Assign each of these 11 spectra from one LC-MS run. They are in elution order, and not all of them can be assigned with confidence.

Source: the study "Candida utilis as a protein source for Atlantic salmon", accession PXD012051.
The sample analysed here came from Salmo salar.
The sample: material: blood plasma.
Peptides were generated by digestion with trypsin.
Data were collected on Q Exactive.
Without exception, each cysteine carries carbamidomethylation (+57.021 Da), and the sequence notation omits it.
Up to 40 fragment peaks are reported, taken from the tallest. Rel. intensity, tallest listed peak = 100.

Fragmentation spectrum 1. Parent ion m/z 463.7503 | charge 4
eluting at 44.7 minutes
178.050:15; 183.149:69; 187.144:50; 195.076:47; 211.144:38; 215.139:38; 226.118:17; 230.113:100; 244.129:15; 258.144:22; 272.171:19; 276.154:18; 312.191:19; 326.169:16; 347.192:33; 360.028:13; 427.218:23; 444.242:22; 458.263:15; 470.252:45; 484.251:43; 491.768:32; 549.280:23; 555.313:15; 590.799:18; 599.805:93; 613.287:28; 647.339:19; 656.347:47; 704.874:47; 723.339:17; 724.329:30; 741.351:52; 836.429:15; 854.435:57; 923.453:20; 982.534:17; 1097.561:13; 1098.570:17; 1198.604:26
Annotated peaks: int. PL-CO = 183.149, int. IT-CO = 187.144, int. PL = 211.144, int. IT = 215.139, b2 = 230.113, int. DK = 244.129, y2-H2O = 258.144, y2 = 276.154, int. ITP = 312.191, b3-NH3 = 326.169, y3 = 347.192, b4-NH3 = 427.218, b4 = 444.242, int. LTDK = 458.263, y12+++ = 470.252, y4 = 484.251, y8++ = 491.768, y9++ = 549.280, int. PLTDK = 555.313, y10-H2O++ = 590.799, y10++ = 599.805, y5 = 613.287, y11-H2O++ = 647.339, y11++ = 656.347, y12++ = 704.874, y6-H2O = 723.339, y6-NH3 = 724.329, y6 = 741.351, y7-H2O = 836.429, y7 = 854.435, y8 = 982.534, y9 = 1097.561, y9 isotope = 1098.570, y10 = 1198.604
Top candidate: TQITPLTDKIQEHAEK
Estimated probability: 99%
Molecular formula: C80H134N22O28; Monoisotopic mass: 1850.9738 Da; Intensity explained: 90%; Observed mass: 1850.972 Da; Residues whose order the peaks leave open: T1-Q2, I3-T4, E15-K16

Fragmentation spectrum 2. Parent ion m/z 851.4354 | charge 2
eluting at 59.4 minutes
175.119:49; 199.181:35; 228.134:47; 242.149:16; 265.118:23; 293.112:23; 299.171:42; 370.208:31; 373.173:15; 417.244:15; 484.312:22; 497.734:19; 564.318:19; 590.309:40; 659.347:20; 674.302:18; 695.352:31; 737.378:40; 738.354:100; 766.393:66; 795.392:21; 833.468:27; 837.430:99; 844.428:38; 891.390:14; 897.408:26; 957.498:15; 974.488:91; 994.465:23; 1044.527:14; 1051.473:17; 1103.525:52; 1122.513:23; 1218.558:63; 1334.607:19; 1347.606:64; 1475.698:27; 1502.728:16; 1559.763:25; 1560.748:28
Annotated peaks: y1 = 175.119, a2 = 199.181, int. KED = 373.173, y3 = 417.244, b4 = 484.312, y4 = 564.318, y11++ = 674.302, y5 = 695.352, y12++ = 738.354, y6 = 766.393, y7 = 837.430, y8 = 974.488, y9 = 1103.525, y10 = 1218.558, y11 = 1347.606, y12 = 1475.698
Top candidate: LLKEDEHAAMFLER
Estimated probability: 99%
Molecular formula: C75H120N20O23S; Monoisotopic mass: 1700.8556 Da; Intensity explained: 56%; Observed mass: 1700.856 Da; Residues whose order the peaks leave open: L12-E13

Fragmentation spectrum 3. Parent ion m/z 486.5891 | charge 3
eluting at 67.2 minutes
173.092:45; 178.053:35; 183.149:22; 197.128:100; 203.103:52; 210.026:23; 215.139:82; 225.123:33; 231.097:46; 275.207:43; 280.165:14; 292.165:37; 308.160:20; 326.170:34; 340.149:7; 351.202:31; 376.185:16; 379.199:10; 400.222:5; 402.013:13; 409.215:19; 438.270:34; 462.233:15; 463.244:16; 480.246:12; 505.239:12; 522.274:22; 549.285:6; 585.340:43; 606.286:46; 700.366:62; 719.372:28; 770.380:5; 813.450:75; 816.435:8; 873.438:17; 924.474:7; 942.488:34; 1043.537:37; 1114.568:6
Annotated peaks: int. TA = 173.092, int. TE-CO = 203.103, a2 = 215.139, b2-H2O = 225.123, int. TE = 231.097, y2 = 275.207, int. YK = 292.165, b3-H2O = 326.170, int. LDF = 376.185, y3 = 438.270, y8++ = 522.274, y4 = 585.340, y5 = 700.366, y6 = 813.450, y7-H2O = 924.474, y7 = 942.488, y8 = 1043.537, y9 = 1114.568
Top candidate: ELTATELDFYKK
Estimated probability: 99%
Molecular formula: C67H104N14O22; Monoisotopic mass: 1456.7450 Da; Intensity explained: 60%; Observed mass: 1456.745 Da; Residues whose order the peaks leave open: E1-T3

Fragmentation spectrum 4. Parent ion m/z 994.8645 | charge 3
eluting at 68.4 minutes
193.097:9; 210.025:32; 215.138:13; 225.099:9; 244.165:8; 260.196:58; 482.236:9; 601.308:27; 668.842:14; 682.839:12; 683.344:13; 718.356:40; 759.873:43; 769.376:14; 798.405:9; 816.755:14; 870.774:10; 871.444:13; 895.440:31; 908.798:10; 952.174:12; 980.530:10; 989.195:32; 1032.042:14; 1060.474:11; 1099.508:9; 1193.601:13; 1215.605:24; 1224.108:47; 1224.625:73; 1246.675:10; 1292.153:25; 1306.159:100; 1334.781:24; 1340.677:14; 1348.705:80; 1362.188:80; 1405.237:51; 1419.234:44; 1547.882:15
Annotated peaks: a2 = 215.138, y2 = 260.196, b11++ = 601.308, b12++ = 682.839, b12++ isotope = 683.344, b13++ = 718.356, b14-H2O++ = 759.873, prec-NH3+++ = 989.195, b19++ = 1032.042, b23-NH3++ = 1215.605, b23++ = 1224.108, b25++ = 1362.188, y14 = 1547.882
Top candidate: ELTPRPHAGQNYATISGLRPGTEYIIK
Estimated probability: 60%
Observed mass: 2981.572 Da

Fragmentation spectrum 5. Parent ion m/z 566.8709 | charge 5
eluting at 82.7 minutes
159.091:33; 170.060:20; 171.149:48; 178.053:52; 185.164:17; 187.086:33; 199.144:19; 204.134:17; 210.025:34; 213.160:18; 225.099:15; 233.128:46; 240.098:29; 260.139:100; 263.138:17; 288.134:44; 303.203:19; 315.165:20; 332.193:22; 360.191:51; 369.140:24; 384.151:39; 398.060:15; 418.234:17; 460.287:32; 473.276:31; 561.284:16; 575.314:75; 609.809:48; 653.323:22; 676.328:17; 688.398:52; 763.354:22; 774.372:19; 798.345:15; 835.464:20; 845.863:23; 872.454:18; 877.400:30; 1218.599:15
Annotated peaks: immonium W = 159.091, y2 = 204.134, int. HS = 225.099, a2 = 260.139, b2 = 288.134, y3-NH3 = 315.165, y3 = 332.193, int. PGND = 384.151, y7++ = 418.234, y4 = 460.287, y10++ = 561.284, y5 = 575.314, y11++ = 609.809, y12++ = 653.323, y6 = 688.398, b12++ = 763.354, b13-NH3++ = 798.345, y7 = 835.464, y11 = 1218.599
Top candidate: TWEQEMYHGLIHSPGNDFIDKQGK
Estimated probability: 90%
Molecular formula: C126H184N34O39S; Monoisotopic mass: 2829.3181 Da; Intensity explained: 52%; Observed mass: 2829.318 Da; Residues whose order the peaks leave open: T1-W2, E3-H12, G15-D17, G23-K24

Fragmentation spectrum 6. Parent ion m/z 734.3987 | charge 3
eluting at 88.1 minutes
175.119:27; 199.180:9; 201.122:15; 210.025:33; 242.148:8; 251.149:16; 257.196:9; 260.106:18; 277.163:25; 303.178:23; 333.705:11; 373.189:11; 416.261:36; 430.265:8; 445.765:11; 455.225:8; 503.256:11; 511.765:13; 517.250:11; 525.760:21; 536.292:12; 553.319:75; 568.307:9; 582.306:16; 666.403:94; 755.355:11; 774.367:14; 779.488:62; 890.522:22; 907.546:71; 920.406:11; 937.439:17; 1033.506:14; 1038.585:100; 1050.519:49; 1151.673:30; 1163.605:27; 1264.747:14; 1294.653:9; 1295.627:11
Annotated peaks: y1 = 175.119, int. QI = 242.148, int. LH = 251.149, b2 = 257.196, int. MQ = 260.106, y4++ = 277.163, y2 = 303.178, y5++ = 333.705, int. IMQ = 373.189, y3 = 416.261, y7-NH3++ = 445.765, b9-NH3++ = 517.250, b9++ = 525.760, y4-NH3 = 536.292, y4 = 553.319, b10++ = 582.306, y5 = 666.403, b7 = 774.367, y6 = 779.488, y7-NH3 = 890.522, y7 = 907.546, b8-NH3 = 920.406, b8 = 937.439, y8 = 1038.585, b9 = 1050.519, y9 = 1151.673, b10 = 1163.605, y10 = 1264.747, b11 = 1294.653
Top candidate: KKDSNNSYLIMQILHLQR
Estimated probability: 99%
Molecular formula: C96H161N29O28S; Monoisotopic mass: 2200.1787 Da; Intensity explained: 86%; Observed mass: 2200.174 Da; Residues whose order the peaks leave open: D3-S7

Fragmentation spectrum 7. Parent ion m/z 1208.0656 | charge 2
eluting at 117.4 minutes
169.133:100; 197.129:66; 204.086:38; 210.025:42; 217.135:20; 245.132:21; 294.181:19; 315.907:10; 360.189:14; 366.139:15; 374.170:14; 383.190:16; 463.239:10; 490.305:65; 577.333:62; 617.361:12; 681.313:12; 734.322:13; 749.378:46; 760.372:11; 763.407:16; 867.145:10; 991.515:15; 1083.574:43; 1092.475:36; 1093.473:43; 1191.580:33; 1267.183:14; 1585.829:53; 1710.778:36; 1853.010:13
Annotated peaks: y2 = 294.181, int. PVY = 360.189, y4 = 490.305, y5 = 577.333, y7 = 749.378, y9 = 991.515, y11 = 1191.580
Top candidate: IDTPVYTTDM[Oxidation]AAELEGDSPVFK
Estimated probability: 90%
Molecular formula: C106H163N23O39S; Monoisotopic mass: 2414.1199 Da; Intensity explained: 28%; Observed mass: 2414.117 Da; Residues whose order the peaks leave open: I1-A11, A12-E13, L14-E15, G16-D17, P19-V20, F21-K22

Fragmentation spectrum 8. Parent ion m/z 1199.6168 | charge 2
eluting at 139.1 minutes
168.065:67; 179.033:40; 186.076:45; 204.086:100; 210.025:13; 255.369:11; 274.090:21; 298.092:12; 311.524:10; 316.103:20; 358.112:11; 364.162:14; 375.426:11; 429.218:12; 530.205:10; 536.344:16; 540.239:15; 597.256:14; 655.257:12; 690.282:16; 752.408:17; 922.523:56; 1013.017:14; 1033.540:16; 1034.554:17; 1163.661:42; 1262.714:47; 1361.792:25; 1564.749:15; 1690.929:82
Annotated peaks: y4 = 536.344, b8-H2O = 690.282, y6 = 752.408, y8 = 922.523, y9-NH3 = 1033.540, y10 = 1163.661, y11 = 1262.714, y12 = 1361.792, y15 = 1690.929
Top candidate: GGGYGSTQPTMVVLQGLSEYLIK
Estimated probability: 90%
Molecular formula: C107H172N26O34S; Monoisotopic mass: 2397.2250 Da; Intensity explained: 40%; Observed mass: 2397.219 Da; Residues whose order the peaks leave open: G1-Q8, P9-M11, L14-Q15, G16-L17, S18-E19, Y20-K23

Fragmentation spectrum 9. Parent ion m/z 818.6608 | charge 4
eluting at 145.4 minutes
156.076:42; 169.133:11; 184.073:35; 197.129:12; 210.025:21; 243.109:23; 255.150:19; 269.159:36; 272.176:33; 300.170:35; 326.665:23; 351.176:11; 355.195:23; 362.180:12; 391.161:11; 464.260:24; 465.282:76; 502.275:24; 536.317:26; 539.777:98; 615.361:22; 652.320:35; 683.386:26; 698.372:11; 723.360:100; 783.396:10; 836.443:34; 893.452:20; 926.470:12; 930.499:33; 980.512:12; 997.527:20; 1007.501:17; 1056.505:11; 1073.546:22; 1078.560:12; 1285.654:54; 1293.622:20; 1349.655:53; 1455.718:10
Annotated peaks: int. GNA = 243.109, b7++ = 326.665, b4 = 351.176, b8++ = 362.180, b5 = 464.260, y4 = 502.275, b12++ = 539.777, y5 = 615.361, b7 = 652.320, b8 = 723.360, b9 = 836.443, b10 = 893.452, y8 = 930.499, b11 = 1007.501, b12 = 1078.560
Top candidate: HGGVIMGAIGNAVGLM[Oxidation]DDLVGGM[Oxidation]SGLSDLHAFK
Estimated probability: 90%
Molecular formula: C140H227N39O45S3; Monoisotopic mass: 3270.5835 Da; Intensity explained: 43%; Observed mass: 3270.614 Da; Residues whose order the peaks leave open: H1-V4, M6-G7, V13-G25, L26-D28, H30-K33

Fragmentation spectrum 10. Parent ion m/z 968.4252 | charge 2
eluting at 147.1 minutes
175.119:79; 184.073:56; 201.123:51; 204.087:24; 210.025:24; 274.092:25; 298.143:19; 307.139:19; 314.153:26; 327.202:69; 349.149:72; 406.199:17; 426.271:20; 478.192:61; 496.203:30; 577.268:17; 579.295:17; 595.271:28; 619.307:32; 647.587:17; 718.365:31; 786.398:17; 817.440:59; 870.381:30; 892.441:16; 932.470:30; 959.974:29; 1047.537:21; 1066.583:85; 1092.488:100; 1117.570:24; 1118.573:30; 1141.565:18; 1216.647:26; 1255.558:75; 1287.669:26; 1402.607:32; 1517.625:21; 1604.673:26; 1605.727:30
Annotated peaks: y1 = 175.119, b3-H2O = 314.153, y5 = 619.307, y6 = 718.365, y7 = 817.440, y8 = 932.470, y9 = 1092.488, y10 = 1255.558, y11 = 1402.607, y13 = 1604.673
Top candidate: MSISDFYCDVVSELDR
Estimated probability: 99%
Molecular formula: C82H126N20O30S2; Monoisotopic mass: 1934.8390 Da; Intensity explained: 34%; Observed mass: 1934.836 Da; Residues whose order the peaks leave open: M1-I3, S4-D5, S12-D15

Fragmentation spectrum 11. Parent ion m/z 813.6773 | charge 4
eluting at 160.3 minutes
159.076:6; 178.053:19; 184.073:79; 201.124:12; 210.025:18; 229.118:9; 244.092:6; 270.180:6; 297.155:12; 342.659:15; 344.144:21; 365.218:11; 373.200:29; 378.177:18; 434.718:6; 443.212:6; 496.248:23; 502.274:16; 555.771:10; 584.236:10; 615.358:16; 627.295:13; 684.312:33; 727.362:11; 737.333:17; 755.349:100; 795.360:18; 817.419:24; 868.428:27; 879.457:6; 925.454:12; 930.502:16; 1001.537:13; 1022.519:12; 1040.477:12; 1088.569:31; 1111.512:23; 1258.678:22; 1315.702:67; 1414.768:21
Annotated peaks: int. GVI = 270.180, int. IDD = 344.144, y3 = 365.218, int. VIDD = 443.212, b5 = 496.248, y4 = 502.274, y5 = 615.358, y7 = 817.419, y17++ = 879.457, y8 = 930.502, y9 = 1001.537, y10 = 1088.569, y12 = 1258.678, y13 = 1315.702, y14 = 1414.768
Top candidate: HGSTIM[Oxidation]GAIGNAVGVIDDLVGGLSALSDLHAFK
Estimated probability: 90%
Molecular formula: C142H231N39O46S; Monoisotopic mass: 3250.6656 Da; Intensity explained: 36%; Observed mass: 3250.680 Da; Residues whose order the peaks leave open: H1-I5, M6-I16, D17-L19, G22-L23, S27-D28, A31-K33